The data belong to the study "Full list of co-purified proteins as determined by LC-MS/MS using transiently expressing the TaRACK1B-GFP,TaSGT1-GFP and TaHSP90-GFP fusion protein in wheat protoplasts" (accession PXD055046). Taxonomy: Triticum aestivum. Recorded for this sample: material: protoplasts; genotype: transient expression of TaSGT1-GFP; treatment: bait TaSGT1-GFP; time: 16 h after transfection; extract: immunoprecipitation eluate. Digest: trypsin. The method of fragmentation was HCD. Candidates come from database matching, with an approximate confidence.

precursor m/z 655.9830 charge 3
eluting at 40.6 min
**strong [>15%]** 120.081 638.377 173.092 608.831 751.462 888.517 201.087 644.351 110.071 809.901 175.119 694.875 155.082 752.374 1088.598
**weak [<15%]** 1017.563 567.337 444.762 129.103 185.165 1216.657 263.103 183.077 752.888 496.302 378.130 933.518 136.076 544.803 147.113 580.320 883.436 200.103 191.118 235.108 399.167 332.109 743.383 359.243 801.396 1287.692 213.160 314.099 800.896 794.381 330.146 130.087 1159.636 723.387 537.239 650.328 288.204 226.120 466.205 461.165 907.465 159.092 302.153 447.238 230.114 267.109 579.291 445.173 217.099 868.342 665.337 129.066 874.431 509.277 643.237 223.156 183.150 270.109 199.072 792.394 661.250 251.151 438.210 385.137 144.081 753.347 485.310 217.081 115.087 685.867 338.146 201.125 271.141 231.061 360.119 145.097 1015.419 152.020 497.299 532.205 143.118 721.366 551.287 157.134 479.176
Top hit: EAFDDTAGAAEHIAAHALR
ID confidence: 0.99
Modifications: none
Elemental formula: C84H128N26O29
Calculated mass: 1964.9341 Da
Mass error: -3.5 ppm
Explained intensity: 74%
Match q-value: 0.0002
Measured neutral mass: 1964.927 Da
Stretches of unproven order: E1-A2
Annotated peaks: {"120.081": "F immonium", "638.377": "y6", "173.092": "a2", "608.831": "y12++", "751.462": "y7", "888.517": "y8", "201.087": "b2", "644.351": "y13++", "110.071": "H immonium", "809.901": "y16++", "175.119": "y1", "694.875": "y14++", "1088.598": "y10", "1017.563": "y9", "567.337": "y5", "444.762": "y8++", "1216.657": "y12", "263.103": "internal FD", "183.077": "b2-H2O", "496.302": "y4", "378.130": "internal FDD", "544.803": "y10++", "580.320": "y11++", "883.436": "y17++", "200.103": "internal AGA", "235.108": "internal FD-CO", "332.109": "internal DDT", "743.383": "y15-H2O++", "359.243": "y3", "801.396": "y16-NH3++", "1287.692": "y13", "314.099": "internal DDT-H2O", "800.896": "y16-H2O++", "330.146": "b3-H2O", "1159.636": "y11", "288.204": "y2", "230.114": "internal TAG", "267.109": "internal EH", "445.173": "b4-H2O", "129.066": "internal AG", "874.431": "y17-H2O++", "223.156": "internal HI-CO", "199.072": "internal DT-H2O", "661.250": "b6-H2O", "251.151": "internal HI", "217.081": "internal DT", "685.867": "y14-H2O++", "338.146": "internal AEH", "271.141": "internal AGAA", "231.061": "internal DD", "479.176": "internal FDDT"}